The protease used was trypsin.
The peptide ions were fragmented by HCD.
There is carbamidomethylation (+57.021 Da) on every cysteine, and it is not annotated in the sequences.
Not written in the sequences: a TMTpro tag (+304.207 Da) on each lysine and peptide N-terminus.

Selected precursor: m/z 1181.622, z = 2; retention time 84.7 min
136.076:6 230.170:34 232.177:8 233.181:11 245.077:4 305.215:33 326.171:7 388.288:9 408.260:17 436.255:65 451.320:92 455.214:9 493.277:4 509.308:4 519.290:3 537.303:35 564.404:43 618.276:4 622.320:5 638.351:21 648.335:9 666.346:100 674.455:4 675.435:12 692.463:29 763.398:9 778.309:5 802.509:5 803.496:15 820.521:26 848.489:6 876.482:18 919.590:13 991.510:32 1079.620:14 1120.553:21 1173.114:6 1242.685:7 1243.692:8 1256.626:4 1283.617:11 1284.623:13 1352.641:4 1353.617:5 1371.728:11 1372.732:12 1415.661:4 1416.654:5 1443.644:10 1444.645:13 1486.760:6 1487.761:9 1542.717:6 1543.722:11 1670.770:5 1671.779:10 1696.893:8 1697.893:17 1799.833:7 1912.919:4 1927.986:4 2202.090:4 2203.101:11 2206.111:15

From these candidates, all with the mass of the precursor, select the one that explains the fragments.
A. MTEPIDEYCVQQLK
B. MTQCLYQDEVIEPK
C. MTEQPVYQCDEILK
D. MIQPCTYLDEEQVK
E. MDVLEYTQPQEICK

A
Matches (b and y ions) = 21 for A, 4 for B, 7 for C, 2 for D and 3 for E.

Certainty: almost certain
Peak labels: b3 (666.346), y1 (451.320), b1 (436.255), y2 (564.404), b2 (537.303), intact tag (305.215), b6 (991.510), y3 (692.463), y4 (820.521), a3 (638.351), b7 (1120.553), b5 (876.482), a1 (408.260), y4-NH3 (803.496), y6 (1079.620), b9 isotope (1444.645), b8 isotope (1284.623), y5 (919.590), y3-NH3 (675.435), y8 isotope (1372.732), b8 (1283.617), b10 isotope (1543.722), y8 (1371.728), b9 (1443.644), b11 isotope (1671.779), b4 (763.398), int. EPID (455.214), b3-H2O (648.335), y9 isotope (1487.761), y7 isotope (1243.692), y11 (1696.893), int. PID (326.171), y7 (1242.685), b10 (1542.717), imm(Y) (136.076), prec-NH3^2 (1173.114), a5 (848.489), y9 (1486.760), a9 isotope (1416.654), y4-H2O (802.509), b11 (1670.770), int. PIDEYC (778.309), int. PIDEY (618.276), a9 (1415.661), a2 (509.308), int. DE (245.077), y3-H2O (674.455), b2-H2O (519.290)